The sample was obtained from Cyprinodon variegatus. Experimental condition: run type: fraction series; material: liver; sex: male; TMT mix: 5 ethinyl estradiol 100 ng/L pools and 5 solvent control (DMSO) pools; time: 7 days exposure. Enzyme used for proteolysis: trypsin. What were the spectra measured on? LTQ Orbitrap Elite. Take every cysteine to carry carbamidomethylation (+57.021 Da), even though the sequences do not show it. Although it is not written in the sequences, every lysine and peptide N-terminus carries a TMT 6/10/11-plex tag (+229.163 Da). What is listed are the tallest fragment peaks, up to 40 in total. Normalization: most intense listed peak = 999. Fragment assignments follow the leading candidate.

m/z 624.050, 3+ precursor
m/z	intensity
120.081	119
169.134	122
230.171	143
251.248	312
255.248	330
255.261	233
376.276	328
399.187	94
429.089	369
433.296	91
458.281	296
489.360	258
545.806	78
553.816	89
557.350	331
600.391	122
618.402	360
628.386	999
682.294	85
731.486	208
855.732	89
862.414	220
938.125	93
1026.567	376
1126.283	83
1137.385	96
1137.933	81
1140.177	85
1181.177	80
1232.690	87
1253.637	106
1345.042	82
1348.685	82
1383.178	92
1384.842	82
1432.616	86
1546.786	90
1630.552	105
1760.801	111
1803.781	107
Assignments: 376.276 (y1); 489.360 (y2); 618.402 (y3); 731.486 (y4); 458.281 (b2); 557.350 (b3); 628.386 (b4); 1026.567 (b8); 600.391 (y3-18); 399.187 (internal-PVSD); 230.171 (intact tag)
Candidates:
* LDVAPVSDIIEIK, 99%
Mods: only the fixed ones
Monoisotopic mass: 1869.1229 Da
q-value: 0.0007
Source protein: Electron transfer flavoprotein subunit alpha (A0A3Q2D5N0)
Position in protein: 169-181
Protein's organism: Cyprinodon variegatus
Observed mass: 1869.128 Da
Order not fixed by the main ion series: L1-D2, P5-D8